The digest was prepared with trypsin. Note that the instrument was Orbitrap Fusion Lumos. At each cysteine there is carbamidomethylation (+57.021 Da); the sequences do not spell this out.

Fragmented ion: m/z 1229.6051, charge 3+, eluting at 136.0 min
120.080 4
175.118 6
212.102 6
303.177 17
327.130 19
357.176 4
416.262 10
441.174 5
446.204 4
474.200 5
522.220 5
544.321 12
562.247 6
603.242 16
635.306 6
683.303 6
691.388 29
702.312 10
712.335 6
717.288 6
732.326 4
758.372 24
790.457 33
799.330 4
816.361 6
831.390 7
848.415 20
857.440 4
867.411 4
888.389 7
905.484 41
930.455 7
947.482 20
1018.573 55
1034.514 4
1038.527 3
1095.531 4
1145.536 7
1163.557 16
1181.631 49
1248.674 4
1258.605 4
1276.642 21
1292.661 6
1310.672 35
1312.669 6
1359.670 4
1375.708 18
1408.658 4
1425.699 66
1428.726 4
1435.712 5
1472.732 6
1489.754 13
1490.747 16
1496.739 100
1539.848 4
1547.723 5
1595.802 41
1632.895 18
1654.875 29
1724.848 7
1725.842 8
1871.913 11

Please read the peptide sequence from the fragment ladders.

The precursor at m/z 1229.6051 with charge 3+ has a neutral mass of 3685.793 Da.

y ladder as read from the C-terminus, with water plus a proton (19.018) as the base:
y1 175.118: +156.100 = R
y(n) 303.177: +128.059 = a mass that would fit Q, or A + G
y(n) 416.262: +113.085 = L/I
y(n) 544.321: +128.059 = Q
y(n) 691.388: +147.067 = F
y(n) 790.457: +99.069 = V
y(n) 905.484: +115.027 = D
y(n) 1018.573: +113.089 = L/I
y(n) 1181.631: +163.058 = Y
y(n) 1310.672: +129.041 = E
y(n) 1425.699: +115.027 = D
y(n) 1496.739: +71.040 = A
y(n) 1595.802: +99.063 = V
y(n) 1724.848: +129.046 = E
y(n) 1871.913: +147.065 = F
End of the y ladder to MH+: 1814.89 = a gap that this step does not resolve

The b series is read from the N-terminus and starts from a proton (1.007):
b(n) 522.220: +521.213 = a gap that this step does not resolve
b(n) 635.306: +113.086 = L/I
b(n) 848.415: +213.109 = a mass that would fit G + R, or N + V
b(n) 947.482: +99.067 = V
b(n) 1034.514: +87.032 = S
b(n) 1163.557: +129.043 = E
b(n) 1276.642: +113.085 = L/I
b(n) 1375.708: +99.066 = V
b(n) 1489.754: +114.046 = N

The complement of y 1871.913 lies 326.14 from b 1489.754: possibly Y + Y

From these steps alone: [521.213 Da]L[213.109 Da]VSELVN[326.14 Da]FEVADEYLDVFQL[128.059 Da]R. Each L may be isoleucine.

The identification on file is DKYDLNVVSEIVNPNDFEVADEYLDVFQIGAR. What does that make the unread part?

- DKYD: calculated 521.212, observed 521.213
- NV: calculated 213.111, observed 213.109
- PND: calculated 326.123, observed 326.14
- GA: calculated 128.059, observed 128.059
The whole peptide comes to 3685.779 Da, against 3685.793 measured.

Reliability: 99%
Explained peaks:
  175.12 y1 +R
  303.18 y3 +GA
  416.26 y4 +I
  544.32 y5 +Q
  691.39 y6 +F
  790.46 y7 +V
  905.48 y8 +D
  1018.57 y9 +L
  1181.63 y10 +Y
  1310.67 y11 +E
  1425.70 y12 +D
  1496.74 y13 +A
  1595.80 y14 +V
  1724.85 y15 +E
  1871.91 y16 +F
  522.22 b4
  635.31 b5 +L
  848.42 b7 +NV
  947.48 b8 +V
  1034.51 b9 +S
  1163.56 b10 +E
  1276.64 b11 +I
  1375.71 b12 +V
  1489.75 b13 +N
  1292.66 y11-H2O
  732.33 b6-NH3
  831.39 b7-NH3
  930.46 b8-NH3
  1472.73 b13-NH3
  212.10 internal NP
  327.13 internal PND
  441.17 internal NPND
  474.20 internal PNDF
  603.24 internal PNDFE
  702.31 internal PNDFEV
  120.08 imm F
  1490.75 b13 isotope
  1725.84 y15 isotope